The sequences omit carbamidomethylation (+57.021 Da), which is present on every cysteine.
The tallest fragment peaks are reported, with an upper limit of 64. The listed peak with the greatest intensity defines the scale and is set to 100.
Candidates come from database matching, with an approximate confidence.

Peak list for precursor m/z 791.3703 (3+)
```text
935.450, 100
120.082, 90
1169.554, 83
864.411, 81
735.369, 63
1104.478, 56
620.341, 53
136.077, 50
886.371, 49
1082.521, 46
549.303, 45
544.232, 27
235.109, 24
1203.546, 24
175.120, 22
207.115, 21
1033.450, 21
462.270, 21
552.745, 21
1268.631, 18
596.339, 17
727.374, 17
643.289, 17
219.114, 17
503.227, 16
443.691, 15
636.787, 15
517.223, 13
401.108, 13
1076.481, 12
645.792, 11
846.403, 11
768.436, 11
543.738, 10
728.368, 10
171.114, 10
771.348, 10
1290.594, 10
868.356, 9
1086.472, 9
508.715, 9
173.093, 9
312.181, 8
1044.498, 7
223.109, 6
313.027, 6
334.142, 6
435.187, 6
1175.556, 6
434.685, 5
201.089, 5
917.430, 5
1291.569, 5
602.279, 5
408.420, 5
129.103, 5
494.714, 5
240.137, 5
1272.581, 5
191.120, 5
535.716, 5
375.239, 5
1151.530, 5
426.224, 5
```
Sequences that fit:
1) Q[+0.9840]RGANDQDFAVSFAEDASSSLR, probability 0.70
2) QRGAN[+0.9840]DQDFAVSFAEDASSSLR, probability 0.25
The site of the modification is ambiguous.
Source protein: Defensin-6 (DEFA6, Q01524)
Residues: 41-62
Protein's organism: Homo sapiens
Assigned peaks (first sequence):
ion	m/z
imm F	120.082
AV internal	171.114
AE-CO internal	173.093
y1	175.120
FA-CO internal	191.120
AE internal	201.089
SF-CO internal	207.115
FA internal	219.114
SF internal	235.109
DFA internal	334.142
y3	375.239
b8-H2O 2+	434.685
b8-H2O 2+ iso1	435.187
b8 2+	443.691
y4	462.270
b9-NH3 2+	508.715
b9 2+	517.223
b10-H2O 2+	543.738
b10-NH3 2+	544.232
y5	549.303
b10 2+	552.745
b11 2+	602.279
y6	620.341
b12-H2O 2+	636.787
b6	643.289
b12 2+	645.792
y7	735.369
b7	771.348
y8-H2O	846.403
y8	864.411
b8-H2O	868.356
b8	886.371
y9	935.450
b9	1033.450
a10	1076.481
y10	1082.521
b10-H2O	1086.472
b10	1104.478
y11-H2O	1151.530
y11	1169.554
a11	1175.556
b11	1203.546
y12	1268.631
b12-H2O	1272.581
b12	1290.594

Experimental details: The specimen is from Homo sapiens. For these spectra the fragmentation method was HCD.